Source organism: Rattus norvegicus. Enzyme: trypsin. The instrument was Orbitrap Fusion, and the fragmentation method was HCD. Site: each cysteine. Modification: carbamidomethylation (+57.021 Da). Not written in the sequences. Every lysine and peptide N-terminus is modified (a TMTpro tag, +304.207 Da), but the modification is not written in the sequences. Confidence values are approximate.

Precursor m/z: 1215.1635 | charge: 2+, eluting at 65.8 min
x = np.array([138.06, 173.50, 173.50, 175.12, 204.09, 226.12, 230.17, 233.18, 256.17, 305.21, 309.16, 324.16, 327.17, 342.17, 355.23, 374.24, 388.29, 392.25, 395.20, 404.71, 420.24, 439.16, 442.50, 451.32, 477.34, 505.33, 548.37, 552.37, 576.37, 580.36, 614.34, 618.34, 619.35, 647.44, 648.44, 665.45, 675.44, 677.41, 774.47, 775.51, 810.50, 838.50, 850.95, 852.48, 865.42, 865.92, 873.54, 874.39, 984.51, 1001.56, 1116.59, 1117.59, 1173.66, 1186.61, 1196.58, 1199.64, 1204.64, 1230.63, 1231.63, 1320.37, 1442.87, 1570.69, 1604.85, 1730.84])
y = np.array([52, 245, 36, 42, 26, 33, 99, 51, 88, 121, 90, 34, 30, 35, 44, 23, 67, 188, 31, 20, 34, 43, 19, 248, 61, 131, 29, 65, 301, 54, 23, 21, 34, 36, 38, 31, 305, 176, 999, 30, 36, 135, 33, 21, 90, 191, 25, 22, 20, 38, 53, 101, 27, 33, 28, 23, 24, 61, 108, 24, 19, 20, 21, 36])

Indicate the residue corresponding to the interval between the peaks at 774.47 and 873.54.
The gap amounts to 99.07; the matching residue is valine (V) at residue mass 99.07.

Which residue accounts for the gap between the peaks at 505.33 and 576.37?
Gap 71.04: alanine (A), residue mass 71.04.

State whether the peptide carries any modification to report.
No modifications to list.

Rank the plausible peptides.
SIAVYYDNPQTVPPEK
Confidence: 0.99

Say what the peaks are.
226.12 = int. PQ | 305.21 = whole tag | 309.16 = int. PQT-18 | 324.16 = int. PPE | 327.17 = int. PQT | 392.25 = b1 | 451.32 = y1 | 477.34 = a2 | 505.33 = b2 | 548.37 = a3 | 576.37 = b3 | 580.36 = y2 | 647.44 = a4 | 675.44 = b4 | 677.41 = y3 | 774.47 = y4 | 810.50 = a5 | 838.50 = b5 | 873.54 = y5 | 1001.56 = b6 | 1116.59 = b7 | 1230.63 = b8

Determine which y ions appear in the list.
y1, y2, y3, y4 and y5.

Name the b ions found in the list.
b1, b2, b3, b4, b5, b6, b7 and b8.

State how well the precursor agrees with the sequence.
Theoretical m/z 1215.1640; mass error -0.4 ppm.

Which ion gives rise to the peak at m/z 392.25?
m/z 392.25, ion b1, the first residue (S), charge 1+.